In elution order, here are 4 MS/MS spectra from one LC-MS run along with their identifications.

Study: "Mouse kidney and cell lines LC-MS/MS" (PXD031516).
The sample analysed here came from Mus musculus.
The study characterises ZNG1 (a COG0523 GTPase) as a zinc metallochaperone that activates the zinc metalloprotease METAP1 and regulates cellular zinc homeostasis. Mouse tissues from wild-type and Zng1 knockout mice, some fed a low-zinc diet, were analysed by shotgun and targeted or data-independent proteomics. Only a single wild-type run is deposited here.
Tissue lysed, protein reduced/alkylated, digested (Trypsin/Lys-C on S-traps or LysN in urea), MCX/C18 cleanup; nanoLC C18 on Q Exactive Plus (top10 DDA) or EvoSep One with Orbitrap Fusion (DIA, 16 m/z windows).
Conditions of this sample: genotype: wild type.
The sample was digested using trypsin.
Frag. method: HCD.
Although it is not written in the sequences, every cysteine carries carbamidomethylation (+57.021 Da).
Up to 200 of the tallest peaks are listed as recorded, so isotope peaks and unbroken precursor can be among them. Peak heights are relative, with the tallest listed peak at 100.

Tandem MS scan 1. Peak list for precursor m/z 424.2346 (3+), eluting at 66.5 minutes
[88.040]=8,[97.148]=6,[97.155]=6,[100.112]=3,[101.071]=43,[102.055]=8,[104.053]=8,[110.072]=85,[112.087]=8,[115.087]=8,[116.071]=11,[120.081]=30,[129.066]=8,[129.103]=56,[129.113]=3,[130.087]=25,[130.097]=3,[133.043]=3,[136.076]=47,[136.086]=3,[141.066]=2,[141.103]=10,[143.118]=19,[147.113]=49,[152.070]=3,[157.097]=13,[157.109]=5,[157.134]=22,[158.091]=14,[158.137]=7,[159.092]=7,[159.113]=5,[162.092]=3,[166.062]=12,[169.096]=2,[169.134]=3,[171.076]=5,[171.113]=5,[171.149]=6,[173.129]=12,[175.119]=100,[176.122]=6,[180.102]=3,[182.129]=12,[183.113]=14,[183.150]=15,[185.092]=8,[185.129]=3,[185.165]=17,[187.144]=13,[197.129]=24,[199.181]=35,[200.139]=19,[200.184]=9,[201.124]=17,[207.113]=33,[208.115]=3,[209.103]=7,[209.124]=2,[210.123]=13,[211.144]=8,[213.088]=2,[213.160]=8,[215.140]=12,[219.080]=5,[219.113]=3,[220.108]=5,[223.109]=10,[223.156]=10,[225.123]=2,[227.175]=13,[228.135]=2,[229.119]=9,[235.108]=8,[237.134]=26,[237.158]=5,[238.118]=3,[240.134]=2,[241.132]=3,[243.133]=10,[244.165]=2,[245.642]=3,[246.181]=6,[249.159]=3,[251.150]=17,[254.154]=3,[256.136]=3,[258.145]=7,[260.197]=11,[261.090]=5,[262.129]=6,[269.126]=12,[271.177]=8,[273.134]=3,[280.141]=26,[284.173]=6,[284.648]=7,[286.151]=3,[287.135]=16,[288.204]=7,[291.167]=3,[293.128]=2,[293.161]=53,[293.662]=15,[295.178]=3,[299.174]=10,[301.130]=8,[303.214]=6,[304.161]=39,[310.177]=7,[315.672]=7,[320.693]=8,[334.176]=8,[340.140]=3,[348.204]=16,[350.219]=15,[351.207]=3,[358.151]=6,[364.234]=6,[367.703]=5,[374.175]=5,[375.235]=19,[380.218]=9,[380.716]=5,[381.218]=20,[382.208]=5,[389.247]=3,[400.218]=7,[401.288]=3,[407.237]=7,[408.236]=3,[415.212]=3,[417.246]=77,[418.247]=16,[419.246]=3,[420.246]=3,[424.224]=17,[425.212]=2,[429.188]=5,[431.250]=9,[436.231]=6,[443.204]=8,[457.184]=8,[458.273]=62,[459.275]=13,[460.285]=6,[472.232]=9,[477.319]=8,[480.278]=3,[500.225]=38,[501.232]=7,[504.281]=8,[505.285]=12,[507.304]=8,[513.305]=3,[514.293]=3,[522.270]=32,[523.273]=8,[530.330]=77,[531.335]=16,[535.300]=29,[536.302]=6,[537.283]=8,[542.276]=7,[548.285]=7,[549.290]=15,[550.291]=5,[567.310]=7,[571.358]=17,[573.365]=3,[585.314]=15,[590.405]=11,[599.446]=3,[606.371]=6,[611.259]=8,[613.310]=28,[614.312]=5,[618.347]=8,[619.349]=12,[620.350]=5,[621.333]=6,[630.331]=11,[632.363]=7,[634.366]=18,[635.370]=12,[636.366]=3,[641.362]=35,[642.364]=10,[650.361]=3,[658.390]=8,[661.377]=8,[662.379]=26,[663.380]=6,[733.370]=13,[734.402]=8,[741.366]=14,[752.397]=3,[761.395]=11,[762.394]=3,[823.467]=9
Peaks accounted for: 175.119: y(1) +R | 304.161: y(2) +E | 417.246: y(3) +L | 209.124: y(3)(2+) | 530.330: y(4) +L | 658.390: y(5) +Q | 280.141: b(3) +AAH | 443.204: b(4) +Y | 500.225: b(5) +G | 613.310: b(6) +L | 741.366: b(7) +Q | 157.109: y(1)-18 | 158.091: y(1)-17 | 286.151: y(2)-18 | 287.135: y(2)-17 | 400.218: y(3)-17 | 513.305: y(4)-17 | 641.362: y(5)-17 | 320.693: y(5)-18(2+) | 262.129: b(3)-18 | 115.087: a(2) | 415.212: a(4) | 472.232: a(5) | 585.314: a(6) | 299.174: internal GLQ | 334.176: internal YGL | 358.151: internal HYG | 429.188: internal AHYG | 101.071: Q immonium | 102.055: E immonium | 110.072: H immonium | 112.087: R-17 immonium | 129.113: R immonium | 136.076: Y immonium | 176.122: y(1) isotope | 418.247: y(3) isotope | 501.232: b(5) isotope | 531.335: y(4) isotope | 614.312: b(6) isotope | 642.364: y(5)-17 isotope
Peptide: AAHYGLQLLER 0.99
Protein: Protein Spindly (Spdl1, Q923A2); Residues: 22-32

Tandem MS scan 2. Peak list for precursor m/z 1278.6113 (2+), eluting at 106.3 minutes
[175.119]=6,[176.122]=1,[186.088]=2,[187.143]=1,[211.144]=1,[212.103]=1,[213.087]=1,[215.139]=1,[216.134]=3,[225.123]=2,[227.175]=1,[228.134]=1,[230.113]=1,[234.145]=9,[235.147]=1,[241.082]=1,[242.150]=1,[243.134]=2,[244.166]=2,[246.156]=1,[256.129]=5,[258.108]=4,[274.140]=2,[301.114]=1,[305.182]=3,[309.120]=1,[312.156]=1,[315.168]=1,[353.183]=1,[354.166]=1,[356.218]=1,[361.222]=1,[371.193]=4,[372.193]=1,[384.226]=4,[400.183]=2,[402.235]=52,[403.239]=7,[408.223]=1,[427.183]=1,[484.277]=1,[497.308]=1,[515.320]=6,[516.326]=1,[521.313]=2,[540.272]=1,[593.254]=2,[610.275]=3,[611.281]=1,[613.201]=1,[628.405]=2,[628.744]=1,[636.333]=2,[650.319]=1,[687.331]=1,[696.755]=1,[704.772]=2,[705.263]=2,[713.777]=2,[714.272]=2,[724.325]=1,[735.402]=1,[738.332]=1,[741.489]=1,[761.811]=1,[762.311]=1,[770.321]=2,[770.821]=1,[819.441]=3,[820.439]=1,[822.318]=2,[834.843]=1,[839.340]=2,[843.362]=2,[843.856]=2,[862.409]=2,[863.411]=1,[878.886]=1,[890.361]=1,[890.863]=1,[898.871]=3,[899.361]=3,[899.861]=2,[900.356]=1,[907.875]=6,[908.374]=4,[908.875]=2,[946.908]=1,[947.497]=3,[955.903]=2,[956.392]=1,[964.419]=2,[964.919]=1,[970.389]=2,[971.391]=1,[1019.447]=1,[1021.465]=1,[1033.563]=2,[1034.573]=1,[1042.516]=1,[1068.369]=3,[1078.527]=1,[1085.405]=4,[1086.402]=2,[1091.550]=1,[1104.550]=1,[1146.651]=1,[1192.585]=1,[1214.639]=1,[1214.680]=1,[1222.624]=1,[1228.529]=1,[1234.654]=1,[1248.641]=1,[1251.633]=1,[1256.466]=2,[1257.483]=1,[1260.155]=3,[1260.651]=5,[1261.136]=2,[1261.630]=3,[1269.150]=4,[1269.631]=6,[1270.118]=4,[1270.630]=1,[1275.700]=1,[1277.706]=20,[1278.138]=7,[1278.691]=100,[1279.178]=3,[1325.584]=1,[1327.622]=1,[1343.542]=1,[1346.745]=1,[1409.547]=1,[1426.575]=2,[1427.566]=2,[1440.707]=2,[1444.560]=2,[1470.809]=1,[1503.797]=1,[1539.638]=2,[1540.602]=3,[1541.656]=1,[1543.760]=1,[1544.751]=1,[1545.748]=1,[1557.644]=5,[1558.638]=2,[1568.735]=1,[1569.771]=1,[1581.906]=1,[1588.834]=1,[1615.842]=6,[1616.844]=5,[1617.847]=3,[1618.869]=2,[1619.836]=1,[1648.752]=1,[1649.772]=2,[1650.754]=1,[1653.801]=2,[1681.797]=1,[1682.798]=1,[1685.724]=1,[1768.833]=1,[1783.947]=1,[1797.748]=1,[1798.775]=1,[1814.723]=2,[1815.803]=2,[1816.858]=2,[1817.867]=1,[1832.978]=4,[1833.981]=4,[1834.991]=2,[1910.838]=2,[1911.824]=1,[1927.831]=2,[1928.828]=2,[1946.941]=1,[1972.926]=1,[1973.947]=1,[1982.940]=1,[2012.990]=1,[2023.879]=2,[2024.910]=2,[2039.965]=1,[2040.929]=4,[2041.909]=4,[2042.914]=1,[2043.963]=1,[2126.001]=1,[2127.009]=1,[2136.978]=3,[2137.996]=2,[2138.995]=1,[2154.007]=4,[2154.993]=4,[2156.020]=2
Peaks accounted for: 234.145: y(2) +SK | 305.182: y(3) +A | 402.235: y(4) +P | 515.320: y(5) +I | 628.405: y(6) +L | 741.489: y(7) +L | 1470.809: y(14) | 1192.585: y(22)(2+) | 610.275: b(6) | 724.325: b(7) +N | 839.340: b(8) +D | 970.389: b(9) +M | 1085.405: b(10) +D | 1256.466: b(12) +GN | 628.744: b(12)(2+) | 1444.560: b(14) +ST | 1557.644: b(15) +I | 1685.724: b(16) +Q | 843.362: b(16)(2+) | 1814.723: b(17) +E | 907.875: b(17)(2+) | 1927.831: b(18) +L | 964.419: b(18)(2+) | 2040.929: b(19) +L | 2154.007: b(20) +I | 216.134: y(2)-18 | 384.226: y(4)-18 | 497.308: y(5)-18 | 309.120: b(4)-17 | 593.254: b(6)-17 | 822.318: b(8)-17 | 713.777: b(14)-18(2+) | 1539.638: b(15)-18 | 1540.602: b(15)-17 | 770.321: b(15)-18(2+) | 834.843: b(16)-17(2+) | 898.871: b(17)-18(2+) | 899.361: b(17)-17(2+) | 955.903: b(18)-17(2+) | 2023.879: b(19)-17 | 2136.978: b(20)-17 | 2126.001: a(20) | 187.143: internal TI-28 | 211.144: internal IP | 212.103: internal GPG | 215.139: internal TI | 225.123: internal EL-18 | 227.175: internal LL | 230.113: internal QE-28 | 242.150: internal IQ | 243.134: internal EL | 256.129: internal PAS | 258.108: internal QE | 353.183: internal IQE-18 | 356.218: internal ELL | 371.193: internal IQE | 484.277: internal IQEL | 235.147: y(2) isotope | 372.193: internal IQE isotope | 403.239: y(4) isotope | 516.326: y(5) isotope | 611.281: b(6) isotope | 714.272: b(14)-18(2+) isotope | 770.821: b(15)-18(2+) isotope | 899.861: b(17)-17(2+) isotope | 900.356: b(17)-17(2+) 2nd isotope | 908.374: b(17)(2+) isotope | 908.875: b(17)(2+) 2nd isotope | 964.919: b(18)(2+) isotope | 971.391: b(9) isotope | 1086.402: b(10) isotope | 1558.638: b(15) isotope | 1928.828: b(18) isotope | 2127.009: a(20) isotope | 2137.996: b(20)-17 isotope | 2138.995: b(20)-17 2nd isotope | 2154.993: b(20) isotope
Peptide: NGPGFHNDMDGNSTIQELLIPASK isolated at M+1 0.90

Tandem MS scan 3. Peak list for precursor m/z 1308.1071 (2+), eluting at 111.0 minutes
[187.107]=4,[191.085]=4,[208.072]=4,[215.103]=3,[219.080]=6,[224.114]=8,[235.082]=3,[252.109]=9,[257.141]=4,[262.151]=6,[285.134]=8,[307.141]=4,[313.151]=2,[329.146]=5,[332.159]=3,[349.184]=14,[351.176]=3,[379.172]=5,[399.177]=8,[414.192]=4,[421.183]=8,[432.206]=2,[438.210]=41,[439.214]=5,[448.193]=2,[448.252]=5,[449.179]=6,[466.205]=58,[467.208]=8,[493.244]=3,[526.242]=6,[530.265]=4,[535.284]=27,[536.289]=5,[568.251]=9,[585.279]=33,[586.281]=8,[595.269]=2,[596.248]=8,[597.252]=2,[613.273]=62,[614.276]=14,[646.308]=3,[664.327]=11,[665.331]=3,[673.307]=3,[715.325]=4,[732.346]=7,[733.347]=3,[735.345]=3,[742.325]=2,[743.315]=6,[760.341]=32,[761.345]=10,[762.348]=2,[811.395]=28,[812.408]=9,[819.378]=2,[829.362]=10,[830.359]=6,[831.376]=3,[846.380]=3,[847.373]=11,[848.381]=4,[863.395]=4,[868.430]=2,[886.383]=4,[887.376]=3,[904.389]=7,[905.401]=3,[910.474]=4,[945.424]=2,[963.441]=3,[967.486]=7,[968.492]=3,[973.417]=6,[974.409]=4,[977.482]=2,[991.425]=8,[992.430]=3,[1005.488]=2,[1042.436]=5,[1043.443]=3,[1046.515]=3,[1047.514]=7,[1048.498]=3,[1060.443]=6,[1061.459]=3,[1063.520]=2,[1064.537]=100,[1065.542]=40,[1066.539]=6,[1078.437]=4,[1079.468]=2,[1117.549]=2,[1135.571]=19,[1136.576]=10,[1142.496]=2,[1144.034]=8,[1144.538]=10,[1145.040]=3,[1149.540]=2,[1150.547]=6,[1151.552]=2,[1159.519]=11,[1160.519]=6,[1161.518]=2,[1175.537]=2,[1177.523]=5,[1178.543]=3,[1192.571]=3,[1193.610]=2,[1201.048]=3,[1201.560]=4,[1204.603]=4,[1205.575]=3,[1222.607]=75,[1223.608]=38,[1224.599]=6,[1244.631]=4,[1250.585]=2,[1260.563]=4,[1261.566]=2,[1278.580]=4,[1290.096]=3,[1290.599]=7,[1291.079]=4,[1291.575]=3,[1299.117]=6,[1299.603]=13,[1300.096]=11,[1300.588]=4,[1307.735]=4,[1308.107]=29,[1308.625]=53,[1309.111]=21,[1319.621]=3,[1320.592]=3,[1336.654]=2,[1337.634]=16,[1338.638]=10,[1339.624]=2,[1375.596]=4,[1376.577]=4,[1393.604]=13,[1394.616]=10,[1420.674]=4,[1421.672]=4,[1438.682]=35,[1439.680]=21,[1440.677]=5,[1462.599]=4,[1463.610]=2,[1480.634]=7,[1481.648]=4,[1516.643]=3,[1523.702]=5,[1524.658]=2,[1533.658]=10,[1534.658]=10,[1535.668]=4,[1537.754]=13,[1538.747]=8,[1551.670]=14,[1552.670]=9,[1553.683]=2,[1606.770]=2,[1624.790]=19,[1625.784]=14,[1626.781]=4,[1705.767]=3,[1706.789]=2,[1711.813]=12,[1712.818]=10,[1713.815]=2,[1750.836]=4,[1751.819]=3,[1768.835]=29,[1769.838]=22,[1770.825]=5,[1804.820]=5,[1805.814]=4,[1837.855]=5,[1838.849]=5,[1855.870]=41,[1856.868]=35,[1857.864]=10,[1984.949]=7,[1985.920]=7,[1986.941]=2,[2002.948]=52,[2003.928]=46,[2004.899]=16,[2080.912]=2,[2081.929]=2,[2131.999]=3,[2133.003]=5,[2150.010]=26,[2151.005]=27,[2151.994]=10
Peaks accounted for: 262.151: y(2) +SR | 349.184: y(3) +S | 448.252: y(4) +V | 535.284: y(5) +S | 664.327: y(6) +E | 811.395: y(7) +F | 967.486: y(9) +GV | 1064.537: y(10) +P | 1135.571: y(11) +A | 1222.607: y(12) +S | 1337.634: y(13) +D | 1438.682: y(14) +T | 1537.754: y(15) +V | 1624.790: y(16) +S | 1711.813: y(17) +S | 1768.835: y(18) +G | 1855.870: y(19) +S | 2002.948: y(20) +F | 2150.010: y(21) +F | 1144.034: y(22)(2+) +H | 1201.048: y(23)(2+) +N | 1250.585: y(24)(2+) +V | 215.103: b(2) +DV | 329.146: b(3) +N | 466.205: b(4) +H | 613.273: b(5) +F | 760.341: b(6) +F | 847.373: b(7) +S | 904.389: b(8) +G | 991.425: b(9) +S | 1177.523: b(11) +SV | 1278.580: b(12) +T | 1393.604: b(13) +D | 1480.634: b(14) +S | 1551.670: b(15) +A | 1804.820: b(18) +PGV | 2080.912: b(20) +FE | 332.159: y(3)-17 | 1047.514: y(10)-17 | 1204.603: y(12)-18 | 1205.575: y(12)-17 | 1319.621: y(13)-18 | 1420.674: y(14)-18 | 1606.770: y(16)-18 | 1750.836: y(18)-18 | 1751.819: y(18)-17 | 1837.855: y(19)-18 | 1985.920: y(20)-17 | 2131.999: y(21)-18 | 448.193: b(4)-18 | 449.179: b(4)-17 | 595.269: b(5)-18 | 596.248: b(5)-17 | 742.325: b(6)-18 | 743.315: b(6)-17 | 829.362: b(7)-18 | 886.383: b(8)-18 | 973.417: b(9)-18 | 1060.443: b(10)-18 | 1159.519: b(11)-18 | 1260.563: b(12)-18 | 1375.596: b(13)-18 | 1376.577: b(13)-17 | 1533.658: b(15)-18 | 187.107: a(2) | 438.210: a(4) | 585.279: a(5) | 732.346: a(6) | 819.378: a(7) | 1149.540: a(11) | 1299.603: prec-17(2+) | 1308.107: prec(2+) | 224.114: internal NH-28 | 252.109: internal NH | 257.141: internal HF-28 | 285.134: internal HF | 313.151: internal SAPG | 351.176: internal VNH | 399.177: internal NHF | 432.206: internal HFF | 530.265: internal PGVFE | 439.214: a(4) isotope | 467.208: b(4) isotope | 536.289: y(5) isotope | 586.281: a(5) isotope | 597.252: b(5)-17 isotope | 614.276: b(5) isotope | 665.331: y(6) isotope | 733.347: a(6) isotope | 761.345: b(6) isotope | 762.348: b(6) 2nd isotope | 830.359: b(7)-18 isotope | 848.381: b(7) isotope | 968.492: y(9) isotope | 992.430: b(9) isotope | 1065.542: y(10) isotope | 1066.539: y(10) 2nd isotope | 1136.576: y(11) isotope | 1144.538: y(22)(2+) isotope | 1145.040: y(22)(2+) 2nd isotope | 1160.519: b(11)-18 isotope | 1161.518: b(11)-18 2nd isotope | 1201.560: y(23)(2+) isotope | 1223.608: y(12) isotope | 1261.566: b(12)-18 isotope | 1300.096: prec-17(2+) isotope | 1300.588: prec-17(2+) 2nd isotope | 1338.638: y(13) isotope | 1394.616: b(13) isotope | 1421.672: y(14)-18 isotope | 1439.680: y(14) isotope | 1440.677: y(14) 2nd isotope | 1481.648: b(14) isotope | 1534.658: b(15)-18 isotope | 1535.668: b(15)-18 2nd isotope | 1538.747: y(15) isotope | 1552.670: b(15) isotope | 1553.683: b(15) 2nd isotope | 1625.784: y(16) isotope | 1626.781: y(16) 2nd isotope | 1712.818: y(17) isotope | 1713.815: y(17) 2nd isotope | 1769.838: y(18) isotope | 1805.814: b(18) isotope | 1838.849: y(19)-18 isotope | 1856.868: y(19) isotope | 1857.864: y(19) 2nd isotope | 2081.929: b(20) isotope | 2133.003: y(21)-18 isotope | 2151.005: y(21) isotope | 2151.994: y(21) 2nd isotope
Peptide: DVNHFFSGSSVTDSAPGVFESVSSR 0.99

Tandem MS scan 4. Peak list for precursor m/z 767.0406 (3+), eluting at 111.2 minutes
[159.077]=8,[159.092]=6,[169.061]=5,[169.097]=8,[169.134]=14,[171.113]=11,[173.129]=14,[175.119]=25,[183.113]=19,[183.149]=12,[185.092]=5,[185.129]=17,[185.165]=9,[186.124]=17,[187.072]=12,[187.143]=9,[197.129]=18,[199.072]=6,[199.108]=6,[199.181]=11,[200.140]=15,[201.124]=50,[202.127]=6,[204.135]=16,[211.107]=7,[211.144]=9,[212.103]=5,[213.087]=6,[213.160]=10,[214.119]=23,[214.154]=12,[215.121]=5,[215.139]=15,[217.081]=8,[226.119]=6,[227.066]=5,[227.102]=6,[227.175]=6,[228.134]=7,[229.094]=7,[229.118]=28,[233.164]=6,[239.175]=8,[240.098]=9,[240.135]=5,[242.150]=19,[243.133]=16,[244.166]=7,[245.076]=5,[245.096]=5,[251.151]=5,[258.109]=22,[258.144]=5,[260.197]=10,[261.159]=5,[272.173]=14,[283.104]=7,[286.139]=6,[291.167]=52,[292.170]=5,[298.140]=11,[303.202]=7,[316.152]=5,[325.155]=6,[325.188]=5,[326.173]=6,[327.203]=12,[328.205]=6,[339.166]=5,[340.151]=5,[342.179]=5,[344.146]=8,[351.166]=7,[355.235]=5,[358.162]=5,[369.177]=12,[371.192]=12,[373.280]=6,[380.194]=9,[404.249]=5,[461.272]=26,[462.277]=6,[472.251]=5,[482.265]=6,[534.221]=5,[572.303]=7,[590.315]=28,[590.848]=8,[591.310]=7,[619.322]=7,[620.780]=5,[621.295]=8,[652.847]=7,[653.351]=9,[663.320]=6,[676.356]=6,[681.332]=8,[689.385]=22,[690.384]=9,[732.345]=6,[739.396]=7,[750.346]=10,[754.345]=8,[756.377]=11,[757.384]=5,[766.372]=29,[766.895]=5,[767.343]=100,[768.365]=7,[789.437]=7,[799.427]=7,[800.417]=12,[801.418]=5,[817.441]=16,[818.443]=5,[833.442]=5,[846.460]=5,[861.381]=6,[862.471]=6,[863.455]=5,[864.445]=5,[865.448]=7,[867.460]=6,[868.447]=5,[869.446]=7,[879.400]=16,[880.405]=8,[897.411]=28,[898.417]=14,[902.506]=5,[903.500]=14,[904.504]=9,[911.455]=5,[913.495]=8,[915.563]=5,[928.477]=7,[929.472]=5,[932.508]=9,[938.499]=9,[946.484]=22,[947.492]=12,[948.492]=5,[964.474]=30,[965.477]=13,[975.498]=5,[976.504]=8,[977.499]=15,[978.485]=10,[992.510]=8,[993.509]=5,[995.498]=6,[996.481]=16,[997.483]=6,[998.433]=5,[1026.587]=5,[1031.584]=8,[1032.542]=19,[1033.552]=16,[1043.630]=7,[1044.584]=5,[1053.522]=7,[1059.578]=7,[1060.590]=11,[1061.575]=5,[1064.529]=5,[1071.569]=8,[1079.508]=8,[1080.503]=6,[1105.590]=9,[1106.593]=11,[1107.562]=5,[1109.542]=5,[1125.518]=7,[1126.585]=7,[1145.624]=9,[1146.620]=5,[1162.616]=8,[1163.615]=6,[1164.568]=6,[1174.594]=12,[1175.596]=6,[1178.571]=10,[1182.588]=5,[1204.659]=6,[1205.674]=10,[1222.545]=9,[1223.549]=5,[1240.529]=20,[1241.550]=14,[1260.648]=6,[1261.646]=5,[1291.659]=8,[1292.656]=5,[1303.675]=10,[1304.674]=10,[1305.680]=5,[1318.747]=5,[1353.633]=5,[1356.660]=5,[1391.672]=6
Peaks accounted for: 204.135: y(2) +GK | 291.167: y(3) +S | 404.249: y(4) +I | 461.272: y(5) +G | 590.315: y(6) +E | 689.385: y(7) +V | 817.441: y(8) +Q | 946.484: y(9) +E | 1059.578: y(10) +L | 1174.594: y(11) +D | 243.133: b(2) +EL | 380.194: b(3) +H | 681.332: b(6) +GPF | 897.411: b(8) +SE | 996.481: b(9) +V | 1125.518: b(10) +E | 620.780: b(11)(2+) +D | 1353.633: b(12) +L | 186.124: y(2)-18 | 572.303: y(6)-18 | 799.427: y(8)-18 | 800.417: y(8)-17 | 928.477: y(9)-18 | 663.320: b(6)-18 | 879.400: b(8)-18 | 1222.545: b(11)-18 | 215.139: a(2) | 240.135: internal GIS-18 | 258.144: internal GIS | 286.139: internal VEG | 298.140: internal SEV-18 | 316.152: internal SEV | 340.151: internal EVE-18 | 344.146: internal VED | 358.162: internal EVE | 371.192: internal LEQ | 292.170: y(3) isotope | 462.277: y(5) isotope | 690.384: y(7) isotope | 801.418: y(8)-17 isotope | 818.443: y(8) isotope | 880.405: b(8)-18 isotope | 898.417: b(8) isotope | 929.472: y(9)-18 isotope | 947.492: y(9) isotope | 948.492: y(9) 2nd isotope | 997.483: b(9) isotope | 1175.596: y(11) isotope | 1223.549: b(11)-18 isotope
Peptide: ELHGPFSEVEDLEQVEGISGK 0.99
Protein: Kinesin-like protein KIF22 (Kif22, Q3V300); Residues: 618-638